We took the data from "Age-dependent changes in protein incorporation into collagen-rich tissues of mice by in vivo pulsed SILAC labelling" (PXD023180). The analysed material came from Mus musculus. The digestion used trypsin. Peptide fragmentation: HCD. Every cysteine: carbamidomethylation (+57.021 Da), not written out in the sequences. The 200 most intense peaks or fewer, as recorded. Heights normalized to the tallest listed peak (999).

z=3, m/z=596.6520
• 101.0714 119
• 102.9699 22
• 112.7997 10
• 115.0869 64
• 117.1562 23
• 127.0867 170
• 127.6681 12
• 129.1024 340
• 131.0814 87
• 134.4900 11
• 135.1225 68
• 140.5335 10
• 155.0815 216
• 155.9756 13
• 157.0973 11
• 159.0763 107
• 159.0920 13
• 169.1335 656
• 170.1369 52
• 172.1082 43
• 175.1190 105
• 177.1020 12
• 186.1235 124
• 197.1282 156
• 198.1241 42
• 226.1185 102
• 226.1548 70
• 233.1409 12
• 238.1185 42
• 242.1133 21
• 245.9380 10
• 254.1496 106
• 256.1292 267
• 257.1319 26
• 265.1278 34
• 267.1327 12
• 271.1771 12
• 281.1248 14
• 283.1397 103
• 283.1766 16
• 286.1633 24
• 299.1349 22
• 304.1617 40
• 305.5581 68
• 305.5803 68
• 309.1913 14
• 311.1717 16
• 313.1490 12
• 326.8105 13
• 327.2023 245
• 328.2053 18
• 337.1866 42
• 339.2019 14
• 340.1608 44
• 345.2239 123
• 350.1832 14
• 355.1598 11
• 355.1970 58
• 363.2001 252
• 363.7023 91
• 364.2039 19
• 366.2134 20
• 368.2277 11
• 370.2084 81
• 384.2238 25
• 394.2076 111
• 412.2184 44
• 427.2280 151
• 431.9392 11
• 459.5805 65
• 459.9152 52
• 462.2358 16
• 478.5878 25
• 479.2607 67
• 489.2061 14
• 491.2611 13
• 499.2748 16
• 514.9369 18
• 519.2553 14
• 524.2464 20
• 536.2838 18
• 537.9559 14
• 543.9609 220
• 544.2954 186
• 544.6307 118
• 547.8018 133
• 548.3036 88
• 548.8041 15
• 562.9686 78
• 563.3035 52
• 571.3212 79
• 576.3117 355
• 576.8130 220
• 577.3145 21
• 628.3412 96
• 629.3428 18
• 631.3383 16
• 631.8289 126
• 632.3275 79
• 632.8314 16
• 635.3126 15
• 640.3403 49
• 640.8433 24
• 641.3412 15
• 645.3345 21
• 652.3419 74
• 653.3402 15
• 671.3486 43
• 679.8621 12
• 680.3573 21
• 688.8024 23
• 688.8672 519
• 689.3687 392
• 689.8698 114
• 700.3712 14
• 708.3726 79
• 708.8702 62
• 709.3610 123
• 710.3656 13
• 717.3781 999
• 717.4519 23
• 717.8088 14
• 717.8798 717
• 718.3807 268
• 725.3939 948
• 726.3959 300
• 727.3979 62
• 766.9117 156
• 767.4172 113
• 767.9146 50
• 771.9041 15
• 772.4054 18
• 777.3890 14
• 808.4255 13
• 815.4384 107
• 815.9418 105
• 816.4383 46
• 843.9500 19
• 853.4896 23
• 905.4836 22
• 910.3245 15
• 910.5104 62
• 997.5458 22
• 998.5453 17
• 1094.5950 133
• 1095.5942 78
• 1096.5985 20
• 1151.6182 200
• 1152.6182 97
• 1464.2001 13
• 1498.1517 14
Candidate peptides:
#1 TGPVGPQGPSGKPGPEGLR, 99%
Elemental formula: C77H126N24O25
Calculated monoisotopic mass: 1786.9326 Da
Error: +0.9 ppm
Intensity explained: 88%
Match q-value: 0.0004
From protein: Collagen alpha-1(XI) chain (Col11a1, Q61245)
Taxon: Mus musculus
Precursor neutral mass: 1786.934 Da
Order taken from the database: P15-E16, G17-L18
Peaks accounted for: 175.12 [y1 +R] | 345.22 [y3 +GL] | 571.32 [y5 +PE] | 286.16 [y5++] | 628.34 [y6 +G] | 725.39 [y7 +P] | 363.20 [y7++] | 853.49 [y8 +K] | 910.51 [y9 +G] | 997.55 [y10 +S] | 499.27 [y10++] | 1094.60 [y11 +P] | 547.80 [y11++] | 1151.62 [y12 +G] | 576.31 [y12++] | 640.34 [y13++ +Q] | 688.87 [y14++ +P] | 717.38 [y15++ +G] | 766.91 [y16++ +V] | 815.44 [y17++ +P] | 543.96 [y17+++] | 843.95 [y18++ +G] | 562.97 [y18+++] | 159.08 [b2 +TG] | 256.13 [b3 +P] | 355.20 [b4 +V] | 412.22 [b5 +G] | 271.18 [y2-NH3] | 708.37 [y7-NH3] | 631.34 [y13-H2O++] | 631.83 [y13-NH3++] | 679.86 [y14-H2O++] | 680.36 [y14-NH3++] | 238.12 [b3-H2O] | 337.19 [b4-H2O] | 394.21 [b5-H2O] | 491.26 [b6-H2O] | 131.08 [a2] | 327.20 [a4] | 384.22 [a5] | 127.09 [internal GP-CO] | 129.10 [internal VG-CO] | 155.08 [internal GP] | 157.10 [internal VG] | 169.13 [internal PV-CO] | 186.12 [internal GK] | 197.13 [internal PV] | 198.12 [internal PQ-CO] | 226.12 [internal PQ] | 226.15 [internal KP] | 242.11 [internal GPS] | 254.15 [internal GPV] | 283.14 [internal GPQ] | 283.18 [internal GKP] | 299.13 [internal GPSG] | 311.17 [internal GPVG] | 340.16 [internal GPQG] | 370.21 [internal PSGK] | 479.26 [internal PVGPQ] | 524.25 [internal PQGPSG] | 536.28 [internal PVGPQG] | 101.07 [Imm-Q] | 170.14 [internal PV-CO 13C] | 257.13 [b3 13C] | 328.21 [a4 13C] | 363.70 [y7++ 13C] | 364.20 [y7++ 13C2] | 544.30 [y17+++ 13C] | 544.63 [y17+++ 13C2] | 548.30 [y11++ 13C] | 548.80 [y11++ 13C2] | 563.30 [y18+++ 13C] | 576.81 [y12++ 13C] | 577.31 [y12++ 13C2] | 629.34 [y6 13C] | 632.33 [y13-NH3++ 13C] | 632.83 [y13-NH3++ 13C2] | 640.84 [y13++ 13C] | 641.34 [y13++ 13C2] | 689.37 [y14++ 13C] | 689.87 [y14++ 13C2] | 717.88 [y15++ 13C] | 718.38 [y15++ 13C2] | 726.40 [y7 13C] | 727.40 [y7 13C2] | 767.42 [y16++ 13C] | 767.91 [y16++ 13C2] | 815.94 [y17++ 13C] | 816.44 [y17++ 13C2] | 998.55 [y10 13C] | 1095.59 [y11 13C] | 1096.60 [y11 13C2] | 1152.62 [y12 13C]